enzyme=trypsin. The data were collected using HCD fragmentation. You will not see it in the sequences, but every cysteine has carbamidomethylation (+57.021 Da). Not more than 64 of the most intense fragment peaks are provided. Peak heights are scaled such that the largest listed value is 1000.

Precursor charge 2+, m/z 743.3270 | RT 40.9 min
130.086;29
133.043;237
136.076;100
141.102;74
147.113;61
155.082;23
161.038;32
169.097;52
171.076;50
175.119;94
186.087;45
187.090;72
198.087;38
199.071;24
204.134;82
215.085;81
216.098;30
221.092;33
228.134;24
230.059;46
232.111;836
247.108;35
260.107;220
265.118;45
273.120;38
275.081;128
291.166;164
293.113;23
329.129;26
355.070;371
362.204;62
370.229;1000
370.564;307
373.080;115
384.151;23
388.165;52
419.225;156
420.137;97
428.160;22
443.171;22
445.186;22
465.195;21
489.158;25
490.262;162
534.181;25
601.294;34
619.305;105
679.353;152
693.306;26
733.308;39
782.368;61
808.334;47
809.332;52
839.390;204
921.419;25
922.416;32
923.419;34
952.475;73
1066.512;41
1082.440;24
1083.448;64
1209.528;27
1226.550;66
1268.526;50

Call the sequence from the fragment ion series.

A neutral mass of 1484.639 Da follows from the precursor at m/z 743.3270 with charge 2+.

Take water plus a proton (19.018) as the start and read the y series from the C-terminus:
y1 147.113: +128.095 = K
y2 204.134: +57.021 = G
y3 291.166: +87.032 = S
y4 362.204: +71.038 = A
y5 419.225: +57.021 = G
y6 490.262: +71.037 = A
y7 619.305: +129.043 = E
y8 782.368: +163.063 = Y
y9 839.390: +57.022 = G
y10 952.475: +113.085 = L/I
y11 1066.512: +114.037 = N
y12 1226.550: +160.038 = C(+57.02)
Interval from the last y ion to the full peptide (MH+): 259.10 = a gap consistent with C(+57.02) + V, or M + Q

Reading from the N-terminal end, the b series starts at a proton (1.007):
b2 260.107: +259.100 = a gap consistent with C(+57.02) + V, or M + Q
b3 420.137: +160.030 = C(+57.02)
b4 534.181: +114.044 = N

Combined: {259.100}CNLGYEAGASGK. These steps give only the mass of each gap. L is written for L/I.

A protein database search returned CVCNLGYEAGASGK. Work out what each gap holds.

Gap 259.100 -> C[Carbamidomethyl]V (259.099)
Its calculated mass is 1484.639 Da, and the precursor gives 1484.639.

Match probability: 99%
Ions assigned: 232.111 [a2]; 133.043 [a1]; 260.107 [b2]; 839.390 [y9]; 291.166 [y3]; 490.262 [y6]; 419.225 [y5]; 275.081 [CN internal]; 619.305 [y7]; 136.076 [imm(Y)]; 420.137 [b3]; 204.134 [y2]; 952.475 [y10]; 1226.550 [y12]; 362.204 [y4]; 782.368 [y8]; 147.113 [y1]; 388.165 [CNL internal]; 265.118 [YE-CO internal]; 1066.512 [y11]; 273.120 [GASG internal]; 198.087 [GAS-H2O internal]; 601.294 [y7-H2O]; 221.092 [GY internal]; 216.098 [GAS internal]; 130.086 [y1-NH3]; 1209.528 [y12-NH3]; 534.181 [b4]; 228.134 [NL internal]; 293.113 [YE internal]; 445.186 [CNLG internal]